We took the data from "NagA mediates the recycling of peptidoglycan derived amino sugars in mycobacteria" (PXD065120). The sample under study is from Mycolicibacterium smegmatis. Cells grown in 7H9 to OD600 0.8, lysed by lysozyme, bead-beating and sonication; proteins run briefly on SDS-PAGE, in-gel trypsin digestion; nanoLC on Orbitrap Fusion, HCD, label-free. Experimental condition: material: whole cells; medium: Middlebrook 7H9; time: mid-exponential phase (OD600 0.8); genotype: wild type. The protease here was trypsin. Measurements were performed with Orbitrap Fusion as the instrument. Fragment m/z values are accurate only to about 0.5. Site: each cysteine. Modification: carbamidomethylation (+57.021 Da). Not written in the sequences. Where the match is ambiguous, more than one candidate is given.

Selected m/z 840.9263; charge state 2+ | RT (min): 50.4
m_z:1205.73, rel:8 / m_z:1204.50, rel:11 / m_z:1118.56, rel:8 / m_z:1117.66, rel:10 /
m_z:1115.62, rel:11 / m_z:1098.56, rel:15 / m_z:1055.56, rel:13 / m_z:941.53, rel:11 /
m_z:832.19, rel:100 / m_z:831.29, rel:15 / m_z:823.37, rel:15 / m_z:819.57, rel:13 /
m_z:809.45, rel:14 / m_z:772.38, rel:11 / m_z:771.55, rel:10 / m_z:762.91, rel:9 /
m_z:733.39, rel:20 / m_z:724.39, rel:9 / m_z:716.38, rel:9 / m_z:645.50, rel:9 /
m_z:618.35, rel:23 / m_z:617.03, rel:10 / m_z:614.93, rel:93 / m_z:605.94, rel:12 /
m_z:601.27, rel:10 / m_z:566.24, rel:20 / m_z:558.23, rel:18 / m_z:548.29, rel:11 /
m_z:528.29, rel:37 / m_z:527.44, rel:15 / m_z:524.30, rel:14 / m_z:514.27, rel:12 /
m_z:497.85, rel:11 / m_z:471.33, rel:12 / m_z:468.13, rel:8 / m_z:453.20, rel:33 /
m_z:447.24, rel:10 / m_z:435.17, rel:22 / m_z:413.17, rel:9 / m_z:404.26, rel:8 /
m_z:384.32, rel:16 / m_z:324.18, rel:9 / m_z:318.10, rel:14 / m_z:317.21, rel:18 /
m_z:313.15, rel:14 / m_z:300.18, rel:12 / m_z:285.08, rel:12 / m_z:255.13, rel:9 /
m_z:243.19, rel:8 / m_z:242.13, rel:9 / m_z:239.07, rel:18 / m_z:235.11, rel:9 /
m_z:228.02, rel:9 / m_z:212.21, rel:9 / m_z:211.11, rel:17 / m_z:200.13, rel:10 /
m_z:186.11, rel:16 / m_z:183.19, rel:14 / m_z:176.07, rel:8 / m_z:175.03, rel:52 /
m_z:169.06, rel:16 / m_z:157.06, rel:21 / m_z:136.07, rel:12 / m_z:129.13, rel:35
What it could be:
1. HTVDLPGIDDTWRR	99%
Mods: none
Formula: C73H113N23O23
Error: +0.0 ppm
Intensity explained: 46%
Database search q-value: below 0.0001
Source protein: Amidohydrolase 2 (MSMEI_0612, I7FDU9)
Protein positions: 266-279
Residues whose order the peaks leave open: V3-D4, P6-D9, T11-R13
Peaks accounted for: 157.06: y1-H2O, 175.03: y1, 211.11: a2, 239.07: b2, 313.15: y2-H2O, 435.17: b4-H2O, 453.20: b4, 548.29: b5-H2O, 558.23: y9^2+, 566.24: b5, 601.27: y4-NH3, 614.93: y10^2+, 618.35: y4, 733.39: y5, 772.38: y13^2+, 832.19: precursor-H2O^2+, 1115.62: y9